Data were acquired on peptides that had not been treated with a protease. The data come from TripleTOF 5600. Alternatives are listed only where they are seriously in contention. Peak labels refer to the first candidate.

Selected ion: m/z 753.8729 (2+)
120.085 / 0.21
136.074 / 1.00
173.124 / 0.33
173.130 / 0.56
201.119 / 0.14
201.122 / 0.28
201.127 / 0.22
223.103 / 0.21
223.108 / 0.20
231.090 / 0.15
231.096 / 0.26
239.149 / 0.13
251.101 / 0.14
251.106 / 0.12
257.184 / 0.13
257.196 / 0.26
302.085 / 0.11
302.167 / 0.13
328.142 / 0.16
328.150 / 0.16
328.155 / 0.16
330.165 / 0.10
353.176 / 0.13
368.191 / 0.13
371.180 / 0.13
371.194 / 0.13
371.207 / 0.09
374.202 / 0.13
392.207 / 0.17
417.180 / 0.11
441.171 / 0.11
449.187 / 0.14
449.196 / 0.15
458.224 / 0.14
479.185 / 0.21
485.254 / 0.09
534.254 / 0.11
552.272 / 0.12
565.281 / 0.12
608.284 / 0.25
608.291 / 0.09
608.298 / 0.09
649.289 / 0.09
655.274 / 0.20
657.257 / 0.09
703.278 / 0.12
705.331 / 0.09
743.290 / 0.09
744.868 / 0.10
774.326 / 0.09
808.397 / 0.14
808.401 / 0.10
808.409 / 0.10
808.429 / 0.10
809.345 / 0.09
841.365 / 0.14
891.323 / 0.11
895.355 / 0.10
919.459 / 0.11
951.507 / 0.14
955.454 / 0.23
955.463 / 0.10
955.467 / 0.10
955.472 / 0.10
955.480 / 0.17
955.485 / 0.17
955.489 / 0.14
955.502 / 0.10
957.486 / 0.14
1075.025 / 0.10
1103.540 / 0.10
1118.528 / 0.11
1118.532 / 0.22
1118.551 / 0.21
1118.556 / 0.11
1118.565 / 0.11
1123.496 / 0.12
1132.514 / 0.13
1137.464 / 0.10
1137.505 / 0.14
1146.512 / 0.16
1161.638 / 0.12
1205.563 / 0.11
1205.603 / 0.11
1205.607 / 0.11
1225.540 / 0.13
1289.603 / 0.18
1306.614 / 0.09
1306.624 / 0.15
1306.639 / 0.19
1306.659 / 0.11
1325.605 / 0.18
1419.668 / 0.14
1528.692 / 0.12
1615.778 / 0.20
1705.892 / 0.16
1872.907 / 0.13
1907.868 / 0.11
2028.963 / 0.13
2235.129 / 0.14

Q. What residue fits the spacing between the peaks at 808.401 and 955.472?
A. Gap of 147.071 observed, consistent with residue mass 147.068 for phenylalanine (F).

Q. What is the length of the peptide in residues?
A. Length: 14 residues.

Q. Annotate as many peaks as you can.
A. 392.207 y4 | 608.291 y6 | 808.401 y8 | 955.472 y9 | 1118.532 y10 | 1205.563 y11 | 1306.614 y12 | 1419.668 y13 | 201.122 b2 | 302.167 b3 | 552.272 b5 | 374.202 y4-H2O | 1289.603 y12-NH3 | 371.194 b4-H2O | 534.254 b5-H2O | 173.130 a2 | 744.868 p-H2O^2+ | 330.165 internal SIE | 136.074 Imm-Y

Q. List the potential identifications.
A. SLTSYFSIESSTKG
Confidence: confident
Lower-ranked matches: none in contention

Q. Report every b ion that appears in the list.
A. b2, b3 and b5.

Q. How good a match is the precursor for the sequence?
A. The calculated m/z equals 753.8698; accordingly, the error equals +4.2 ppm.